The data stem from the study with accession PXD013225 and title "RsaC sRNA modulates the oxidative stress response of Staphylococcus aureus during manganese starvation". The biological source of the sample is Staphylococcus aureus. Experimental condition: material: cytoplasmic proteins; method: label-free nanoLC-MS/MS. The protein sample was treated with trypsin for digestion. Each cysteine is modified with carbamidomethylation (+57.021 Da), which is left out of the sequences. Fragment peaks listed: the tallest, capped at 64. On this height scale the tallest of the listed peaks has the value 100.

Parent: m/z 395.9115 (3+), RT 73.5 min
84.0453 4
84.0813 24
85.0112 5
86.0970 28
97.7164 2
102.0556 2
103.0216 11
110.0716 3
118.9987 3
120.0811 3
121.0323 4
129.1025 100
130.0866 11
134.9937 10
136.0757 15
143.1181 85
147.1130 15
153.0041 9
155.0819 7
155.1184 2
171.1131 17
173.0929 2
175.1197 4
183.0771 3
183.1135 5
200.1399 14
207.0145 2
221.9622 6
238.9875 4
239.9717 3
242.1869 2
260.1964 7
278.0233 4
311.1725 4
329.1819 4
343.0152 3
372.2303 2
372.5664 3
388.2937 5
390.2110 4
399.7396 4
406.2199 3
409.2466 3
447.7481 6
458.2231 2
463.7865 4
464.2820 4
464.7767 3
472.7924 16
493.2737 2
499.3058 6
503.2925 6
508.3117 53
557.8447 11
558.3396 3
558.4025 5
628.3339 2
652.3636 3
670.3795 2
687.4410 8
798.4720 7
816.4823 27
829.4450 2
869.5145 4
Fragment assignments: {"y1-18": 129.1025, "a2": 143.1181, "y9^2+": 508.3117, "Imm-L/I": 86.0970, "y7": 816.4823, "Imm-K-17": 84.0813, "b2": 171.1131, "y8^2+": 472.7924, "y1": 147.1130, "internal AK": 200.1399, "y10^2+": 557.8447, "y1-17": 130.0866, "y6": 687.4410, "y2": 260.1964, "y7-18": 798.4720, "y9-18^2+": 499.3058, "y3": 388.2937, "y5": 558.4025, "internal AKE": 329.1819, "y8-17^2+": 464.2820, "Imm-E-18": 84.0453, "y8-18^2+": 463.7865, "y7-18^2+": 399.7396, "internal AKE-18": 311.1725, "y10^3+ isotope": 372.5664, "b6": 628.3339, "Imm-E": 102.0556, "y2-18": 242.1869, "y10^3+": 372.2303, "internal AKEE": 458.2231}
Top candidate: AVAKEEGLKLK
Conf.: 0.99
Could also be: none close
Mods: none
Formula: C53H96N14O16
Theoretical neutral mass: 1184.7129 Da
Mass error: -0.2 ppm
Share of listed intensity explained: 76%
Bonds covered: 9 of 10
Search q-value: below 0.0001